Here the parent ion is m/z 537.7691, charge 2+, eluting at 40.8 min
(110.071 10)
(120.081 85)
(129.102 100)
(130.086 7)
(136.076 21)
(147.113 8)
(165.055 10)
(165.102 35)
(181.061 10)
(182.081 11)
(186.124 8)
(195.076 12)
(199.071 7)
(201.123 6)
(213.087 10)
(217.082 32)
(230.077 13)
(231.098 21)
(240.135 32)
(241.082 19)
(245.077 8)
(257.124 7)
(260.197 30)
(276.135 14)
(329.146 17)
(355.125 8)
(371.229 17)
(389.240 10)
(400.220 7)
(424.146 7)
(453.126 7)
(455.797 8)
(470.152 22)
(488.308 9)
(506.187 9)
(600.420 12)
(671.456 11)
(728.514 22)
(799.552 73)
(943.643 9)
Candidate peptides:
1. EENDVVEKL	90%
PTMs: none; Chemical formula: C45H75N11O19; Error: -0.4 ppm; Explained intensity: 19%; Organism: Homo sapiens; Order not shown by the fragments: E1-V5, K8-L9
Matched peaks:
ion	m/z
y(2)	260.197
b(4)-18	470.152
a(2)	231.098
b(2)-18	241.082
y(3)-18	371.229
y(3)	389.240
y(4)	488.308
b(3)-18	355.125
y(7)-17^2	400.220

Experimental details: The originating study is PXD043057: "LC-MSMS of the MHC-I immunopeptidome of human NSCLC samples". The sample originates from Homo sapiens. Frozen tumor tissue homogenized in CHAPS lysis buffer; MHC I complexes immunoprecipitated with W6/32 antibody beads, acid-eluted, peptides desalted on C18 stage tips; label-free nanoLC-MS/MS (C18, positive mode) on Q Exactive HF or Orbitrap Exploris 480. Digestion protocol: none (no protease).